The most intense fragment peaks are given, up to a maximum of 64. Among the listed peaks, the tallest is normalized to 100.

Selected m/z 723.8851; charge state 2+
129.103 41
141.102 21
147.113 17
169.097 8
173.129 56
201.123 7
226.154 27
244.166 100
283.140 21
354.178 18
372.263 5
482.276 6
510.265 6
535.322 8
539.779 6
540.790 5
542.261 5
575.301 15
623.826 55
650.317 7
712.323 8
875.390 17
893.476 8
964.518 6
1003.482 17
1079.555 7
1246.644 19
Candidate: SLPANAKDDYKPK, almost certain, 99%
Mods: none
Chemical formula: C64H103N17O21
Monoisotopic mass: 1445.7514 Da
Precursor error: +2.9 ppm
Share of listed intensity explained: 86%
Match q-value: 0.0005
From protein: Dipeptidyl-peptidase 5 (AFUA_2G09030, P0C959)
Location: 367-379
Termini: one end was not made by the enzyme
Stretches of unproven order: S1-L2, K7-D9
Matched peaks: 244.166 y2, 173.129 a2, 623.826 y11²⁺, 129.103 y1-H2O, 226.154 y2-H2O, 141.102 int. PA-CO, 283.140 int. PAN, 1246.644 y11, 354.178 int. PANA, 147.113 y1, 575.301 y10²⁺, 169.097 int. PA, 535.322 y4, 893.476 y7, 201.123 b2, 964.518 y8, 539.779 y9²⁺, 482.276 int. PANAK, 372.263 y3

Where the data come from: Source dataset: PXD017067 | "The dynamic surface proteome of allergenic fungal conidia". The peptides result from digestion with trypsin. Spectra were acquired on Q Exactive.